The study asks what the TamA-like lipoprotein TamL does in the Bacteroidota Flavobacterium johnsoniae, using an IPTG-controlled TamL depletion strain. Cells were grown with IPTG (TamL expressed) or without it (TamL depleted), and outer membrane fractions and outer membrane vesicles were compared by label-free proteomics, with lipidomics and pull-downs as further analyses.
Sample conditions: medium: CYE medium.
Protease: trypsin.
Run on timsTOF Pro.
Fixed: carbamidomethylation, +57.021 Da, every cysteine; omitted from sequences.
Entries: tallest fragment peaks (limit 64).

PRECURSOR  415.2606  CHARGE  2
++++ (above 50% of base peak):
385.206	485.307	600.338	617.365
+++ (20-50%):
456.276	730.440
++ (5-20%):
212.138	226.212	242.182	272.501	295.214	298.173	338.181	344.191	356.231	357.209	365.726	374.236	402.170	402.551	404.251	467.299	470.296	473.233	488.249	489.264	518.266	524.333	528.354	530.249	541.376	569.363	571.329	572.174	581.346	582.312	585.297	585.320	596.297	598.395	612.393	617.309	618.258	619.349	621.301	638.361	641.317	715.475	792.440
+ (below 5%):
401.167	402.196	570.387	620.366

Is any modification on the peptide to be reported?
No, none.

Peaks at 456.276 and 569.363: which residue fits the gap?
They sit 113.087 apart, and that matches leucine or isoleucine (L/I) (residue mass 113.084).

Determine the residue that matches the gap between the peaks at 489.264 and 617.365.
A difference of 128.101 is observed; it matches lysine (K), residue mass 128.095.

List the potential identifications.
VIKDLKN
Est. probability: 0.98

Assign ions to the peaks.
617.365 is y5 | 485.307 is internal KDLK | 600.338 is y5-NH3 | 730.440 is y6 | 456.276 is b4 | 365.726 is y6++ | 470.296 is internal IKDL | 374.236 is y3 | 569.363 is b5 | 357.209 is y3-NH3 | 489.264 is y4

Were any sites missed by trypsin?
2 altogether: after K3 and K6.

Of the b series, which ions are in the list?
b4 and b5.